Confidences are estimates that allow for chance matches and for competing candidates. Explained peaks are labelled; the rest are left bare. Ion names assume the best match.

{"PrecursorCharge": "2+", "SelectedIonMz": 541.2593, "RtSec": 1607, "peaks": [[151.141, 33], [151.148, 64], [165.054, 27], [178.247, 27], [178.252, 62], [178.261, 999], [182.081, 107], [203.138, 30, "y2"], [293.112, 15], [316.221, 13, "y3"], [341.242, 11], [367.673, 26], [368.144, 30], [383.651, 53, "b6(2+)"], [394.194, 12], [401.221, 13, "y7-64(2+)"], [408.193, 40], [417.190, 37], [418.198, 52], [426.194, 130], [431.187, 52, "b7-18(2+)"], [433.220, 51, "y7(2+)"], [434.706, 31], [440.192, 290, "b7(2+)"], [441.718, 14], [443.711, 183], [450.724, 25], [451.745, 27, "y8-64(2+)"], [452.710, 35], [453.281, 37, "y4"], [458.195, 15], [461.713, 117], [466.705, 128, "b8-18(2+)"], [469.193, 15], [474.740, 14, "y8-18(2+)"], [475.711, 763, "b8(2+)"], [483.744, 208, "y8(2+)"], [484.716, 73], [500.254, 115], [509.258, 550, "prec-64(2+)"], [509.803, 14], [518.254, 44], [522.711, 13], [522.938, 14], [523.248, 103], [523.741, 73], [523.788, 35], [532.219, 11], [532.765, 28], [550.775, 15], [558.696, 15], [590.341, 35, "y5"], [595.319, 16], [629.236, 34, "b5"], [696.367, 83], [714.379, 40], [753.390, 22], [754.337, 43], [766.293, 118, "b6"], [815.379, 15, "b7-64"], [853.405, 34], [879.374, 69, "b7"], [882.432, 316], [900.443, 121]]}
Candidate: DTM[Oxidation]QHHLAL
Chance of being right: 99%
Elemental formula: C45H72N14O15S
Monoisotopic mass: 1080.5022 Da
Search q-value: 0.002
From protein: Microtubule-associated protein 1B (MAP1B, P46821)
Residues: 1839-1847
Species: Homo sapiens
Observed mass: 1080.504 Da
Likely interfering peptide: EVVRETGEY (2+, m/z 541.26): 182.081: y1, 368.144: y3, 469.193: y4, 714.379: b6, 754.337: y6, 853.405: y7, 900.443: b8

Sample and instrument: The biological material was derived from Homo sapiens. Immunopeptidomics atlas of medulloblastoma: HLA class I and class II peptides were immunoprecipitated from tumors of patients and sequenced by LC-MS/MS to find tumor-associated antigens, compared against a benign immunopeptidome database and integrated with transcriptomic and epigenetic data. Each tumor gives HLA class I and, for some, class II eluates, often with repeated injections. Experimental condition: material: brain tumor tissue; clinical group: medulloblastoma; extract: HLA class I immunoprecipitation (W6/32). Digestion: none; peptides measured without protease treatment. The instrument in this experiment was Orbitrap Fusion Lumos; ions were fragmented by CID.